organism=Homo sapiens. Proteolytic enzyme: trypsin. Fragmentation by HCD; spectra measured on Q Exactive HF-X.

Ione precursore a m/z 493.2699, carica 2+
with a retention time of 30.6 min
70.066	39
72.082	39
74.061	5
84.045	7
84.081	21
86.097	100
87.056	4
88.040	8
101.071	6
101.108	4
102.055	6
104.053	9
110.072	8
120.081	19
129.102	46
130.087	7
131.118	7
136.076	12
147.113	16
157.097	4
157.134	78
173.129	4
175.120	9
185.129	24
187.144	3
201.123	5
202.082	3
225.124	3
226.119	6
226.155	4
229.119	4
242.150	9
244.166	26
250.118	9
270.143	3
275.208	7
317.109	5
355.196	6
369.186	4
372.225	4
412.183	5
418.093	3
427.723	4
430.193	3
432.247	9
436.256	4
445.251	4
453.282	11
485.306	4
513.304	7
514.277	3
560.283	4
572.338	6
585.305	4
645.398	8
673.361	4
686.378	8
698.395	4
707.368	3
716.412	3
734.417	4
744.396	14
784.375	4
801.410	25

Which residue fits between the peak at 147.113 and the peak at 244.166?
A gap of 97.053 fits proline (P), residue mass 97.053.

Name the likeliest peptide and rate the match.
ALDNSLQPK
P(correct): 0.99

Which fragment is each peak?
70.066 is immonium P, 84.045 is immonium Q-NH3, 84.081 is immonium K-NH3, 86.097 is immonium L/I, 87.056 is immonium N, 88.040 is immonium D, 101.071 is immonium Q, 101.108 is immonium K, 129.102 is y1-H2O, 130.087 is y1-NH3, 147.113 is y1, 157.134 is a2, 173.129 is internal-SL-CO, 185.129 is b2, 201.123 is internal-SL, 202.082 is internal-NS, 226.119 is internal-QP, 226.155 is y2-H2O, 229.119 is internal-LD, 242.150 is internal-LQ, 244.166 is y2, 317.109 is internal-DNS, 355.196 is y3-NH3, 372.225 is y3, 430.193 is internal-LDNS, 485.306 is y4, 572.338 is y5, 686.378 is y6, 801.410 is y7